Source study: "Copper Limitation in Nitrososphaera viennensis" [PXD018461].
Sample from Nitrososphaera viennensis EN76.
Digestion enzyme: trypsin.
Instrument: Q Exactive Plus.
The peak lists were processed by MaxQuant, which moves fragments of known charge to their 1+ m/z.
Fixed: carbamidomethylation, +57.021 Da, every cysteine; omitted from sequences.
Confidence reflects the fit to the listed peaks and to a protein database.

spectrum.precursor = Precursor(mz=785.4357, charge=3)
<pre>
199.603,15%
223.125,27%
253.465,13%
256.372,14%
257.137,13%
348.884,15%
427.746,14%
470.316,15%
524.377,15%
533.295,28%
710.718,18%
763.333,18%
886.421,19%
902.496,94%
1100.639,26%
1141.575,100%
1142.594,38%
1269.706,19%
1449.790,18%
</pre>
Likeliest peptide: IVSREADDLAAIVVNAALSVAEK (low, 60%)
Peaks accounted for: y5+ at 533.295 | y9+ at 902.496 | y11+ at 1100.639 | b8+ at 886.421 | b11+ at 1141.575